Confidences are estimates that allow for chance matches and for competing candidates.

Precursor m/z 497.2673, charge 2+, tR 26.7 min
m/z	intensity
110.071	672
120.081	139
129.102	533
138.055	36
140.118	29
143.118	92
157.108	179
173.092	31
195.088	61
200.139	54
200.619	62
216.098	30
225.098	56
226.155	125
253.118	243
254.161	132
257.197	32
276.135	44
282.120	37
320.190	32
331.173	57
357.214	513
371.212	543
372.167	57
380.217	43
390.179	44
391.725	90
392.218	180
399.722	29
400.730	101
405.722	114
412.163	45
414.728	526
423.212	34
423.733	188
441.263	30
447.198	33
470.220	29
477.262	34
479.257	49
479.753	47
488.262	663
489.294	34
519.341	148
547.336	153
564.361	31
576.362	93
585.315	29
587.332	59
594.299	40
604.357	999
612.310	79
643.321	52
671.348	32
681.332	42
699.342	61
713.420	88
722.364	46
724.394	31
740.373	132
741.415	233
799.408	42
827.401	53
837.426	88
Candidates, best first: {"RPPPVGHSF": 0.99}
Modifications: none | Chemical formula: C46H68N14O11 | Monoisotopic mass: 992.5192 Da | Precursor error: +0.9 ppm | Matched intensity: 63% | Bonds covered: 7 of 8 | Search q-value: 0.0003 | Neutral mass: 992.520 Da
Fragment annotation: 604.357 -> b(6); 110.071 -> imm. H; 488.262 -> precursor-H2O^2; 371.212 -> b(7)^2; 414.728 -> b(8)^2; 253.118 -> y(2); 741.415 -> b(7); 547.336 -> b(5); 519.341 -> a(5); 120.081 -> imm. F; 254.161 -> b(2); 740.373 -> y(7); 405.722 -> b(8)-H2O^2; 576.362 -> a(6); 837.426 -> y(8); 713.420 -> a(7); 195.088 -> internal-GH; 587.332 -> b(6)-NH3; 372.167 -> y(3)-H2O; 225.098 -> internal-HS; 643.321 -> y(6); 722.364 -> y(7)-H2O; 390.179 -> y(3); 282.120 -> internal-GHS; 447.198 -> y(4); 724.394 -> b(7)-NH3; 585.315 -> internal-PPPVGH

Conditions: The sample was sourced from Homo sapiens. Sample conditions: clinical group: metastatic ovarian cancer; extract: HLA class I immunopeptidome. Protease digestion: not performed. Run on Orbitrap Eclipse, fragmented with HCD.